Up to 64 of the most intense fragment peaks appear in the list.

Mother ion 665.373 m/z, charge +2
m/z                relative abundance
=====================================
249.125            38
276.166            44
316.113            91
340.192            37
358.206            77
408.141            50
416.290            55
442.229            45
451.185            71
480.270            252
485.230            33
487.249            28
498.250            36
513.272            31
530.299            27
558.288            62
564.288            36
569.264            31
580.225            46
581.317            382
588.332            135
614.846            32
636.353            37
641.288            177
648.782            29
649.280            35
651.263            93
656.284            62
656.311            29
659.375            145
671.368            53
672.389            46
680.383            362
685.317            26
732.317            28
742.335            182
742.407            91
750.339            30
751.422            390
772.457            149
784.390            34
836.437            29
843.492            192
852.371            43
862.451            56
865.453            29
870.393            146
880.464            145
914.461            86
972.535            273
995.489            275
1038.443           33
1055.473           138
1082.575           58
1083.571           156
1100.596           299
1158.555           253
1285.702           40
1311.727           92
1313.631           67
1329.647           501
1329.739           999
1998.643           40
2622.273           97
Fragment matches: [(416.290, "y4"), (588.332, "y6"), (659.375, "y7"), (772.457, "y8"), (843.492, "y9"), (972.535, "y10"), (1100.596, "y11"), (614.846, "y12²⁺"), (358.206, "b3"), (487.249, "b4"), (558.288, "b5"), (671.368, "b6"), (742.407, "b7"), (914.461, "b9"), (1082.575, "y11-H2O"), (1083.571, "y11-NH3"), (340.192, "b3-H2O"), (1329.739, "precursor"), (442.229, "int. QEAL")]
Plausible peptides:
* TKQEALAGDVVAK 99%
Modified residues: none | Explained intensity: 39% | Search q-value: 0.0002 | Residues the ladder does not order: G8-D9, V10-K13
Likely also present: TAYDEAVTPAHR (2+, m/z 665.82): b4 451.185, y4 480.270, b5 580.225, y5 581.317, b6 651.263, y6 680.383, y7 751.422, y8 880.464, y9 995.489, y10 1158.555

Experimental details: Sample origin: Adineta vaga. Sample conditions: material: whole animal soluble protein extract. The protease used was trypsin. Instrument | timsTOF Pro.